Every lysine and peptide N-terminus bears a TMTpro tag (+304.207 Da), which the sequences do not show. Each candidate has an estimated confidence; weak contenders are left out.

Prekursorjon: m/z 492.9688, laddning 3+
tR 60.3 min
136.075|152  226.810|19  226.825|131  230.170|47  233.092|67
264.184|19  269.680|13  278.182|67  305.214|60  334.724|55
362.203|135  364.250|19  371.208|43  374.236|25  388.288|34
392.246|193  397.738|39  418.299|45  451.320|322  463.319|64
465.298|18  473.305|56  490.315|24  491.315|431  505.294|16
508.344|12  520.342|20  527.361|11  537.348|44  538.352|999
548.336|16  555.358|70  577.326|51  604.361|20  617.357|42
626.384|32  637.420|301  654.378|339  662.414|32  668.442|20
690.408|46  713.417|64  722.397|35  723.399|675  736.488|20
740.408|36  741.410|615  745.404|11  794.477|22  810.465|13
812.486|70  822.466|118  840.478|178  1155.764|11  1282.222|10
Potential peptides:
1) SVYSVVSK: 0.99
Monoisotopic mass: 1475.8845 Da
Explained intensity: 79%
From protein: Phytoene dehydrogenase (Bd1724, Q6MMB2)
Residues: 168-175
Species: Bdellovibrio bacteriovorus
Precursor neutral mass: 1475.885 Da
Order not shown by the fragments: none
Ions assigned:
- imm(Y), 136.075
- y2^2+, 269.680
- whole tag, 305.214
- a1, 364.250
- b1, 392.246
- y1, 451.320
- a2, 463.319
- b2-H2O, 473.305
- b2, 491.315
- y2-H2O, 520.342
- y2, 538.352
- a3, 626.384
- y3, 637.420
- b3, 654.378
- a4, 713.417
- b4-H2O, 723.399
- y4, 736.488
- b4, 741.410
- a5, 812.486
- b5-H2O, 822.466
- b5, 840.478

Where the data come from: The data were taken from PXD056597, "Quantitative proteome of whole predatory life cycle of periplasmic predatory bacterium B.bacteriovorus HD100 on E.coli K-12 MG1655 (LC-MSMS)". The sample derives from Bdellovibrio bacteriovorus HD100. The sample: strain: HD100 and K-12 MG1655; material: cell pellet; genotype: wild type; medium: Ca/HEPES buffer. Proteins were subjected to digestion with trypsin. Instrument: Orbitrap Fusion Lumos.